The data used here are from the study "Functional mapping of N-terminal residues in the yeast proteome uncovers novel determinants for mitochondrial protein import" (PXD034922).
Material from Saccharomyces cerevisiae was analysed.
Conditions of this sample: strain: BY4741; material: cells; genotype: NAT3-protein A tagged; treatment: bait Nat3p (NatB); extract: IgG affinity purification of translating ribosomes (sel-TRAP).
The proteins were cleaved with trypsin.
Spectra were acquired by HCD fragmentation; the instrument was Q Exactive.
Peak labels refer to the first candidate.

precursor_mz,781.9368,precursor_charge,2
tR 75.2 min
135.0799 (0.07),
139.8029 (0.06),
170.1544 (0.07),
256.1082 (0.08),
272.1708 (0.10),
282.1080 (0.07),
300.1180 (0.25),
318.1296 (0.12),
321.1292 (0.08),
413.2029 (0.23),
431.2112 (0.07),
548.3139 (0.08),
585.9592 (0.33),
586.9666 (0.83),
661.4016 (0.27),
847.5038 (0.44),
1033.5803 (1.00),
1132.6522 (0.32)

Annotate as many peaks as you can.
* 272.1708 = y2
* 548.3139 = y4
* 661.4016 = y5
* 847.5038 = y7
* 1033.5803 = y8
* 1132.6522 = y9
* 318.1296 = b3
* 431.2112 = b4
* 300.1180 = b3-H2O
* 413.2029 = b4-H2O

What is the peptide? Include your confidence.
ESTLVWSVIYLPR
Conf.: highly likely

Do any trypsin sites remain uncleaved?
No.

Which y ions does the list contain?
y2, y4, y5, y7, y8 and y9.

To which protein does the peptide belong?
U3 small nucleolar RNA-associated protein 4 (UTP4, Q06679), residues 237 to 249.

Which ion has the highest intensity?
The peak at m/z 1033.5803 is y8: the last 8 residues (WSVIYLPR), charge 1+.